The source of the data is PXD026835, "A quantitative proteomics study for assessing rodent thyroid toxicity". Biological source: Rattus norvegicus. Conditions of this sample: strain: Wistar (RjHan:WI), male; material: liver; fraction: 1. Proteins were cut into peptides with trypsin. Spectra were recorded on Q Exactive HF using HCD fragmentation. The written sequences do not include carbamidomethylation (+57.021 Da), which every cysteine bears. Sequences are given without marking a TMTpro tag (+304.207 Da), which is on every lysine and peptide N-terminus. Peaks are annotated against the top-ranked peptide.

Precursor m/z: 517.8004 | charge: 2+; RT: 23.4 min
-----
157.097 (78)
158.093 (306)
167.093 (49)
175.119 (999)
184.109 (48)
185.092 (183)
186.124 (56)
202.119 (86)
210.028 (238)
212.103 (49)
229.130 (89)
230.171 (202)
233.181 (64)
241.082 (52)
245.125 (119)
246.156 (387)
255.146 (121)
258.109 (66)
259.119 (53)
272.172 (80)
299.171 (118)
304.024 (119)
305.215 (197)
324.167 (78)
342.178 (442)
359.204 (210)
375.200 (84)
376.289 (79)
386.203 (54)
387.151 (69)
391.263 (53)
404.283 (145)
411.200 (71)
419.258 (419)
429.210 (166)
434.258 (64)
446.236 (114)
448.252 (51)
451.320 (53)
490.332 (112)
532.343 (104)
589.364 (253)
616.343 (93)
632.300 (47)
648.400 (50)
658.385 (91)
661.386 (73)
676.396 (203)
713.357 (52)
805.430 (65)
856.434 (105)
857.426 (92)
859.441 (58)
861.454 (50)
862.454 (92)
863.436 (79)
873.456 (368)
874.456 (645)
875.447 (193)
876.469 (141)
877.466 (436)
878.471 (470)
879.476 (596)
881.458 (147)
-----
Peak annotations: 158.09 is y1-NH3; 175.12 is y1; 245.13 is y2-NH3; 305.22 is tag ion; 342.18 is y3-NH3; 359.20 is y3; 391.26 is a1; 419.26 is b1; 429.21 is y4-NH3; 446.24 is y4; 490.33 is a2; 589.36 is b3; 616.34 is y6; 648.40 is a4; 658.39 is b4-H2O; 676.40 is b4
Candidate: NVASPSR
Probability: 0.85
Other contenders: another sequence or form (prob. 0.15)
Theoretical neutral mass: 1033.5841 Da
Precursor mass error: +2.1 ppm
Protein match: Dynamin-like GTPase OPA1, mitochondrial (Opa1, Q2TA68)
Location: 475-481
Protein's organism: Rattus norvegicus
Neutral mass: 1033.586 Da